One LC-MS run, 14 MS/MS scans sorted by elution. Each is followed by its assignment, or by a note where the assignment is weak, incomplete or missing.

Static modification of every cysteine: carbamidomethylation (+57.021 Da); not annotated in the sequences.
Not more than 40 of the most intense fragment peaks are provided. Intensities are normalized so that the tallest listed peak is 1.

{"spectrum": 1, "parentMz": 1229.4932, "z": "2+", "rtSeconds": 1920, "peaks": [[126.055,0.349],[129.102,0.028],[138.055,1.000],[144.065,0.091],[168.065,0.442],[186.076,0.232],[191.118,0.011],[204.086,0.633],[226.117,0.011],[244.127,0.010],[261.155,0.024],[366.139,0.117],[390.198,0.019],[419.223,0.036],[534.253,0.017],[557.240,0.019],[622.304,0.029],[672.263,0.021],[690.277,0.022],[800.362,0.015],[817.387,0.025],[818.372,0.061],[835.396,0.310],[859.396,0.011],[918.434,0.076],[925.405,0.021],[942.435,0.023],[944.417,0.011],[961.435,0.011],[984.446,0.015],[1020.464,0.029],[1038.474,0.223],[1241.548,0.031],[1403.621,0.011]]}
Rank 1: IGMDGTN[Glycan:HexNAc4Hex5]K [probable, 90%]
Modified residues: an N-glycan of composition HexNAc4Hex5 on N7 | Chemical formula: C95H160N14O58S | Precursor error: -0.1 ppm
Ion assignments: y2 = 261.155; y4 = 419.223; y5 = 534.253; y1-18 = 129.102; y2-17 = 244.127; b6-18 = 557.240; b7-17 = 672.263; ox HexNAc fragment = 138.055; ox HexNAc fragment = 144.065; ox HexNAc-2H2O = 168.065; ox HexNAc-H2O = 186.076; ox HexNAc = 204.086; ox HexHexNAc = 366.139; Y0 = 835.396; Y1 = 1038.474; Y2 = 1241.548; Y3 = 1403.621

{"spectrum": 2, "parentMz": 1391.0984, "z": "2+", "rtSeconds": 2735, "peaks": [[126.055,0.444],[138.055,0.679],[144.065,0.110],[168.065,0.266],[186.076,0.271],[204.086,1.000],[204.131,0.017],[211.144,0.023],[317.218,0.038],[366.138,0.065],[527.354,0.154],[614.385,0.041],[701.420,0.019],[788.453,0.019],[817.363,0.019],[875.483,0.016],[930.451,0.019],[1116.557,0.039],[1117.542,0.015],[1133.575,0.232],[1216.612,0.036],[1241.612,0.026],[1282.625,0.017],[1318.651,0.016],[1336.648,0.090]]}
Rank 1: NGSSSSSPLLGK, glycosylated (about 1648 Da of glycan, composition uncertain) [probable, 90%]
Ion assignments: y2 = 204.131; y3 = 317.218; y5 = 527.354; y6 = 614.385; y7 = 701.420; y8 = 788.453; y9 = 875.483; b9 = 817.363; b10 = 930.451; ox HexNAc fragment = 138.055; ox HexNAc fragment = 144.065; ox HexNAc-2H2O = 168.065; ox HexNAc-H2O = 186.076; ox HexNAc = 204.086; ox HexHexNAc = 366.138; Y0 = 1133.575; Y1 = 1336.648; int(PL) = 211.144

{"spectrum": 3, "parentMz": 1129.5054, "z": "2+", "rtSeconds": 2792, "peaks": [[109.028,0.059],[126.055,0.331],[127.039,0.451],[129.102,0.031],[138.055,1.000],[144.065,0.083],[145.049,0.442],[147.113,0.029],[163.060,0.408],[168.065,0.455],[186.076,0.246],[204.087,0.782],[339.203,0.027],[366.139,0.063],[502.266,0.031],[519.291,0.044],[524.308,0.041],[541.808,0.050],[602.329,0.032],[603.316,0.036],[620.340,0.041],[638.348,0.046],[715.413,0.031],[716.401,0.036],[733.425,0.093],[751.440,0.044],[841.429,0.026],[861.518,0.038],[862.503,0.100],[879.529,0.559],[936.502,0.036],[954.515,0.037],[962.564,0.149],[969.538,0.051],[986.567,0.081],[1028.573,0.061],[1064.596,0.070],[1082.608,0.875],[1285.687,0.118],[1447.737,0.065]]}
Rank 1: KLN[Glycan:HexNAc2Hex6]YTLK [probable, 90%]
Modified residues: an N-glycan of composition HexNAc2Hex6 on N3 | Chemical formula: C93H156N12O51 | Precursor error: -0.9 ppm
Ion assignments: y1 = 147.113; y4 = 524.308; y5 = 638.348; y6 = 751.440; b4 = 519.291; b5 = 620.340; b6 = 733.425; y1-18 = 129.102; b3-17 = 339.203; b4-17 = 502.266; b5-18 = 602.329; b5-17 = 603.316; b6-18 = 715.413; b6-17 = 716.401; ox HexNAc fragment = 138.055; ox HexNAc fragment = 144.065; ox HexNAc-2H2O = 168.065; ox HexNAc-H2O = 186.076; ox HexNAc = 204.087; ox HexHexNAc = 366.139; Y1^2 = 541.808; Y0 = 879.529; Y1 = 1082.608; Y2 = 1285.687; Y3 = 1447.737

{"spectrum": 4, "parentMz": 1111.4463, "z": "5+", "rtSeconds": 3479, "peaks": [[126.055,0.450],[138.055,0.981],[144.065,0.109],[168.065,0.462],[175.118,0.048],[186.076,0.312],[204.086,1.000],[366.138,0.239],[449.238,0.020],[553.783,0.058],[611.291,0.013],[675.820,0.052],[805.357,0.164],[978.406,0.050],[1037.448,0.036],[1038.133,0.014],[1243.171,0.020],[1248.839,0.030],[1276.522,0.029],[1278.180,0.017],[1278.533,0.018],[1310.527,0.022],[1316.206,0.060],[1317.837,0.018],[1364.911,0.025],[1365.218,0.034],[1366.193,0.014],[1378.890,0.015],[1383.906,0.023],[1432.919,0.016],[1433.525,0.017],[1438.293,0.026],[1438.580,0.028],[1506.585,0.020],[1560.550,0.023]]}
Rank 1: DGN[Glycan:HexNAc5Hex4Fuc1]CTSPQALCNARQDCADGSDEDRVLCEHHR [probable, 90%]
Modified residues: an N-glycan of composition HexNAc5Hex4Fuc1 on N3 | Chemical formula: C213H342N58O107S4 | Precursor error: -0.6 ppm
Ion assignments: y1 = 175.118; y3 = 449.238; y8^2 = 553.783; y9^2 = 611.291; y10^2 = 675.820; y13^2 = 805.357; y16^2 = 978.406; b26-17^2 = 1438.580; ox HexNAc fragment = 138.055; ox HexNAc fragment = 144.065; ox HexNAc-2H2O = 168.065; ox HexNAc-H2O = 186.076; ox HexNAc = 204.086; ox HexHexNAc = 366.138; Y1^3 = 1316.206; Y2^3 = 1383.906

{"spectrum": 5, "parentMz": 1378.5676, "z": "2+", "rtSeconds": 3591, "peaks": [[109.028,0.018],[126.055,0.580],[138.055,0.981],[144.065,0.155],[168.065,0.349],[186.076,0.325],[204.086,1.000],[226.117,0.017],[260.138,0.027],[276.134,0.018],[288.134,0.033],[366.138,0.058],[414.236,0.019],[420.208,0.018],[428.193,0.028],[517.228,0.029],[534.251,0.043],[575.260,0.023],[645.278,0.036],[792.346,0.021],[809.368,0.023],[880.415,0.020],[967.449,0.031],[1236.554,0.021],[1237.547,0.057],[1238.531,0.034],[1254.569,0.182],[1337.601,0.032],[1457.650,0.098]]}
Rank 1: TWSAFQN[Glycan:HexNAc5Hex3]GTDK [probable, 90%]
Modified residues: an N-glycan of composition HexNAc5Hex3 on N7 | Chemical formula: C113H174N20O59 | Precursor error: -0.9 ppm
Ion assignments: y4 = 420.208; y5 = 534.251; y8 = 880.415; y9 = 967.449; b2 = 288.134; y5-17 = 517.228; y6-17 = 645.278; y7-17 = 792.346; b4-18 = 428.193; b5-18 = 575.260; a2 = 260.138; ox HexNAc fragment = 138.055; ox HexNAc fragment = 144.065; ox HexNAc-2H2O = 168.065; ox HexNAc-H2O = 186.076; ox HexNAc = 204.086; ox HexHexNAc = 366.138; Y0 = 1254.569; Y1 = 1457.650; int(FQ) = 276.134

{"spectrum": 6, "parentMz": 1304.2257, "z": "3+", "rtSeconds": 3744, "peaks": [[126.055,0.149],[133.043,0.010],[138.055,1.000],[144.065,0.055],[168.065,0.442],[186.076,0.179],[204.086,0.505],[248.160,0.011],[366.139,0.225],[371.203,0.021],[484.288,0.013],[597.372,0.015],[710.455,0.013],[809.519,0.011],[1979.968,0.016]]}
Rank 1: no reliable match

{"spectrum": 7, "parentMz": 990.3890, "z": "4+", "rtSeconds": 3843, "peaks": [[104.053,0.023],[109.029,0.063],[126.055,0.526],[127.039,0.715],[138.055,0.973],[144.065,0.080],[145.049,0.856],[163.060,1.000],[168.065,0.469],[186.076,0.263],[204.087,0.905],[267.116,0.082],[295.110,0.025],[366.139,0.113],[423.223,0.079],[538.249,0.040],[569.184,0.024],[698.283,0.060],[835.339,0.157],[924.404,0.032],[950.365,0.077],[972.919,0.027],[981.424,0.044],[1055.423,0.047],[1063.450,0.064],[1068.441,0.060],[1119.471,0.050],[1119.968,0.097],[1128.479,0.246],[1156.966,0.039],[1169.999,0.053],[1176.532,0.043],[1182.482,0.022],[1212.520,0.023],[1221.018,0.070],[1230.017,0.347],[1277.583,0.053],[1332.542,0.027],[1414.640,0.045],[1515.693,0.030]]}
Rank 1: MYN[Glycan:HexNAc2Hex8]CTATHTLLDHCDFEK [probable, 90%]
Modified residues: an N-glycan of composition HexNAc2Hex8 on N3 | Chemical formula: C159H248N28O82S3 | Precursor error: +0.3 ppm
Ion assignments: y3 = 423.223; y4 = 538.249; y5 = 698.283; y6 = 835.339; y7 = 950.365; y8 = 1063.450; y9 = 1176.532; y10 = 1277.583; y11 = 1414.640; y12 = 1515.693; y15^2 = 924.404; y16^2 = 981.424; b2 = 295.110; b4 = 569.184; b17^2 = 1055.423; y16-17^2 = 972.919; a2 = 267.116; ox HexNAc fragment = 138.055; ox HexNAc fragment = 144.065; ox HexNAc-2H2O = 168.065; ox HexNAc-H2O = 186.076; ox HexNAc = 204.087; ox HexHexNAc = 366.139; Y0^2 = 1128.479; Y1^2 = 1230.017; imm M = 104.053

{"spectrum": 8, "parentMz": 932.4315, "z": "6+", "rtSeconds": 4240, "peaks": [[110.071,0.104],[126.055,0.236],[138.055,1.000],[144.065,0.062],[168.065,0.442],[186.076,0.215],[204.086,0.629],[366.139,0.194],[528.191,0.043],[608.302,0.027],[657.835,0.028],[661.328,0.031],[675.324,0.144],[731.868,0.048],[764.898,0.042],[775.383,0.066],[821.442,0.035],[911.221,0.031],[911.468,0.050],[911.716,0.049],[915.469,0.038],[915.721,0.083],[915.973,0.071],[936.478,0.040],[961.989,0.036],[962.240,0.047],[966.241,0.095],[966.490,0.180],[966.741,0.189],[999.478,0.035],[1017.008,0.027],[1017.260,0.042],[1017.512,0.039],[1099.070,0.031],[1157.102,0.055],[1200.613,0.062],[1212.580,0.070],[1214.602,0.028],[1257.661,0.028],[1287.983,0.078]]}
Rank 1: IRDQELEDNVHISPN[Glycan:HexNAc4Hex6Fuc1]GSIITIVGTRPSNHGAYR [probable, 90%]
Modified residues: an N-glycan of composition HexNAc4Hex6Fuc1 on N15 | Chemical formula: C230H374N54O106 | Precursor error: -1.5 ppm
Ion assignments: y11^2 = 608.302; y12^2 = 657.835; y14^2 = 764.898; y15^2 = 821.442; y21^2 = 1099.070; b8 = 999.478; b10 = 1212.580; b11^2 = 675.324; b12^2 = 731.868; b13^2 = 775.383; ox HexNAc fragment = 138.055; ox HexNAc fragment = 144.065; ox HexNAc-2H2O = 168.065; ox HexNAc-H2O = 186.076; ox HexNAc = 204.086; ox HexHexNAc = 366.139; ox Hex2HexNAc = 528.191; Y0^4 = 915.469; Y1^4 = 966.241; Y2^4 = 1017.008; Y1^3 = 1287.983; imm H = 110.071; Y0^4 13C = 915.721; Y0^4 13C2 = 915.973; Y1^4 13C = 966.490; Y1^4 13C2 = 966.741; Y2^4 13C = 1017.260; Y2^4 13C2 = 1017.512

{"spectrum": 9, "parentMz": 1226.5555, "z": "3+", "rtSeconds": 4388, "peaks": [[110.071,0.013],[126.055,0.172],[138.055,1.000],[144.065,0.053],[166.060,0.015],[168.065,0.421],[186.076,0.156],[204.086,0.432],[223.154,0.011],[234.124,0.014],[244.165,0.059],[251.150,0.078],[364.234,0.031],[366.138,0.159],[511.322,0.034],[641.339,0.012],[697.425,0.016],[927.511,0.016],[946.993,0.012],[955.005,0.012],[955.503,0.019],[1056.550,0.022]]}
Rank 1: LHINYNNLTESVGPLPK, glycosylated (about 1769 Da of glycan, composition uncertain) [probable, 90%]
Ion assignments: y2 = 244.165; y5 = 511.322; y7 = 697.425; y9 = 927.511; b2 = 251.150; b3 = 364.234; b5 = 641.339; a2 = 223.154; ox HexNAc fragment = 138.055; ox HexNAc fragment = 144.065; ox HexNAc-2H2O = 168.065; ox HexNAc-H2O = 186.076; ox HexNAc = 204.086; ox HexHexNAc = 366.138; Y0^2 = 955.005; Y1^2 = 1056.550; imm H = 110.071; Y0^2 13C = 955.503

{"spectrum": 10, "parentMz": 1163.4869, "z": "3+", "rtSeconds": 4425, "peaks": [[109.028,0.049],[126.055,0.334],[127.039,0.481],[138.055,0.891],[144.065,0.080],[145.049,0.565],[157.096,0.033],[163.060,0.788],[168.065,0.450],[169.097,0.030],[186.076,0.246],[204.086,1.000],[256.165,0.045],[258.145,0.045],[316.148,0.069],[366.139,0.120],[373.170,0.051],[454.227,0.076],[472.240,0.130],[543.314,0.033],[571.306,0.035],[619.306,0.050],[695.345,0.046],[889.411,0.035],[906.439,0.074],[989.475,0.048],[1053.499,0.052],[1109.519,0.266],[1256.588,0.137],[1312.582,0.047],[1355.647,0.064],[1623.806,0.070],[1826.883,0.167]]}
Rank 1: VGVTDVFPN[Glycan:HexNAc2Hex9]GTQFSR [probable, 90%]
Modified residues: an N-glycan of composition HexNAc2Hex9 on N9 | Chemical formula: C142H226N22O78 | Precursor error: -0.2 ppm
Ion assignments: y6 = 695.345; y8 = 906.439; y9 = 1053.499; b2 = 157.096; b3 = 256.165; b5 = 472.240; b6 = 571.306; y8-17 = 889.411; b5-18 = 454.227; a6 = 543.314; ox HexNAc fragment = 138.055; ox HexNAc fragment = 144.065; ox HexNAc-2H2O = 168.065; ox HexNAc-H2O = 186.076; ox HexNAc = 204.086; ox HexHexNAc = 366.139; Y0 = 1623.806; Y1 = 1826.883; int(GVT) = 258.145; int(VTD) = 316.148; int(GVTD) = 373.170

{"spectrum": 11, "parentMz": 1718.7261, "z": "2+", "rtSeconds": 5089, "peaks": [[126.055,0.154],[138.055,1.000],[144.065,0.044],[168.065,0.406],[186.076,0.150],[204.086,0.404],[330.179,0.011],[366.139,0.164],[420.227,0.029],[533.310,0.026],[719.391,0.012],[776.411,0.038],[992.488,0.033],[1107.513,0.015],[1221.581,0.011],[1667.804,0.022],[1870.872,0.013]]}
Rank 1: no reliable match

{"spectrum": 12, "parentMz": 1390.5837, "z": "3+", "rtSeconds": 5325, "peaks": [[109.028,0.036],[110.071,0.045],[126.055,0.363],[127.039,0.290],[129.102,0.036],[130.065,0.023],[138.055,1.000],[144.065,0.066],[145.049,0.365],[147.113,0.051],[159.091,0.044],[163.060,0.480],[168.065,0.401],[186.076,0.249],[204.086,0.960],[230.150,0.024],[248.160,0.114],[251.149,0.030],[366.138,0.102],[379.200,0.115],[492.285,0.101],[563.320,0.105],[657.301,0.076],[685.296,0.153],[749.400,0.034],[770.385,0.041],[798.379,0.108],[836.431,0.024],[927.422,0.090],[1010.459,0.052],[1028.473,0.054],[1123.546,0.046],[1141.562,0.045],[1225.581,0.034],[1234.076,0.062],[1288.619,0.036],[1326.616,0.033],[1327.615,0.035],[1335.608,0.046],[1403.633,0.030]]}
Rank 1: not identified

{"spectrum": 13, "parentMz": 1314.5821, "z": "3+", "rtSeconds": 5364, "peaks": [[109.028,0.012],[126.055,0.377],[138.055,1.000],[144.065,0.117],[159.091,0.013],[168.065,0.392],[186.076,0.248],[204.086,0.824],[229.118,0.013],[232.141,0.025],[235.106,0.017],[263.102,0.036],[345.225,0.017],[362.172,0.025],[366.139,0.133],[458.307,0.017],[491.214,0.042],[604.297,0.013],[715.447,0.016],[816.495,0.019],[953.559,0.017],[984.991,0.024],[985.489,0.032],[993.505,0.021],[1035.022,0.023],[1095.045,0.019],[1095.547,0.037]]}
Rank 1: DFVEIWENHTSGILLGR plus an N-glycan near 1956 Da; its composition is open [probable, 90%]
Ion assignments: y2 = 232.141; y3 = 345.225; y4 = 458.307; y7 = 715.447; y8 = 816.495; y9 = 953.559; b2 = 263.102; b3 = 362.172; b4 = 491.214; b5 = 604.297; a2 = 235.106; ox HexNAc fragment = 138.055; ox HexNAc fragment = 144.065; ox HexNAc-2H2O = 168.065; ox HexNAc-H2O = 186.076; ox HexNAc = 204.086; ox HexHexNAc = 366.139; Y0^2 = 993.505; Y1^2 = 1095.045; int(VE) = 229.118; imm W = 159.091; Y1^2 13C = 1095.547

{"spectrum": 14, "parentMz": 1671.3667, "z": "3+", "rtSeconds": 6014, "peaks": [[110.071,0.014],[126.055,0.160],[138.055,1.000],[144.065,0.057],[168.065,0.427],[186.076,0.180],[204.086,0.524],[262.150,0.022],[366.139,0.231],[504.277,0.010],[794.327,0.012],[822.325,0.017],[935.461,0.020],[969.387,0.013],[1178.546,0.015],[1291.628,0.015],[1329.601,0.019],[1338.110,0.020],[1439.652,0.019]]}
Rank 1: DSGFFMHFNTSILNEGATAMLESR plus an N-glycan near 2337 Da; its composition is open [probable, 90%]
Ion assignments: y2 = 262.150; y4 = 504.277; y9 = 935.461; y11 = 1178.546; y12 = 1291.628; b7 = 822.325; b8 = 969.387; a7 = 794.327; ox HexNAc fragment = 138.055; ox HexNAc fragment = 144.065; ox HexNAc-2H2O = 168.065; ox HexNAc-H2O = 186.076; ox HexNAc = 204.086; ox HexHexNAc = 366.139; Y0^2 = 1338.110; Y1^2 = 1439.652; imm H = 110.071

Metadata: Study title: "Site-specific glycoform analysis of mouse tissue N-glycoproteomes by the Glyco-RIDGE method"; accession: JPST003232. Material from Mus musculus was analysed. The study maps site-specific N-glycoforms across six mouse tissues (kidney, liver, pancreas, spleen, stomach, testis) to compare glycan heterogeneity between tissues. It uses an MS1-based glycopeptide detection method (Glyco-RIDGE). Glycopeptides were desialylated and some were fractionated on reversed-phase (ODS) before LC-MS. Tissue proteins digested, glycopeptides enriched and desialylated (sialidase), optionally fractionated on ODS; analysed on monolithic column nanoLC with LTQ Orbitrap Velos, data-dependent HCD. Recorded for this sample: material: kidney. The enzyme used for digestion was trypsin. For these measurements the instrument was LTQ Orbitrap Velos.